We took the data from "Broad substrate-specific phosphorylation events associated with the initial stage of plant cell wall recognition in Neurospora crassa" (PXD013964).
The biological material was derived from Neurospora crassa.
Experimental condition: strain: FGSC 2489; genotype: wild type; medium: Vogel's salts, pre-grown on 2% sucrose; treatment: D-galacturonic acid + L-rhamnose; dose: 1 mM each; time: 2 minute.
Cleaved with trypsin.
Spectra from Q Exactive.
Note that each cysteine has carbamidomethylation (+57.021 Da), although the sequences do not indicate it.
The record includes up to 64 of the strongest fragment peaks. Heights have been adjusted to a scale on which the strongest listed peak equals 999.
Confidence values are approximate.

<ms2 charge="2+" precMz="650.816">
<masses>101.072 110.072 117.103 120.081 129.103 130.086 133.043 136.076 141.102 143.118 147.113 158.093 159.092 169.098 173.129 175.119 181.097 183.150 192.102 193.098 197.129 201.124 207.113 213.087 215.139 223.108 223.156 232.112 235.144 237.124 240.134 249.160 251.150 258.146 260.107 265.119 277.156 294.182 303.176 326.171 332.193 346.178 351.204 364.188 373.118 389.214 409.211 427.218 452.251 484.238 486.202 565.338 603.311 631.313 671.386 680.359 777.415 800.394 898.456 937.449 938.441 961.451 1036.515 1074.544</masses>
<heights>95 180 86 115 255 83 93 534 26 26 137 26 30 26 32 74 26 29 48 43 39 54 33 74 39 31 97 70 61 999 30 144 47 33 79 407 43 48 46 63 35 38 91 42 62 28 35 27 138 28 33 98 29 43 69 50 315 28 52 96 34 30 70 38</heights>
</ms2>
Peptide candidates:
1. TYVCPDLTGFK | 99%
Mods: only the fixed ones
Formula: C59H89N13O18S
Cleavages seen: 9 of 10
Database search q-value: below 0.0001
Protein match: Large ribosomal subunit protein mL41 (mrpl27, Q7S5W0)
Taxon: Neurospora crassa
Neutral mass: 1299.617 Da
Order not shown by the fragments: T1-Y2
Peak labels: 120.081 (imm(F)), 129.103 (y1-H2O), 130.086 (y1-NH3), 133.043 (imm(C(cam))), 136.076 (imm(Y)), 147.113 (y1), 197.129 (internal LT-H2O), 213.087 (internal PD), 215.139 (internal LT), 232.112 (internal VC-CO), 237.124 (a2), 260.107 (internal VC), 265.119 (b2), 277.156 (y2-NH3), 294.182 (y2), 326.171 (internal PDL), 346.178 (b3-H2O), 351.204 (y3), 364.188 (b3), 373.118 (internal CPD), 389.214 (y7^2+), 427.218 (internal PDLT), 452.251 (y4), 484.238 (internal PDLTG), 486.202 (internal CPDL), 565.338 (y5), 631.313 (internal PDLTGF), 680.359 (y6), 777.415 (y7), 937.449 (y8), 1036.515 (y9)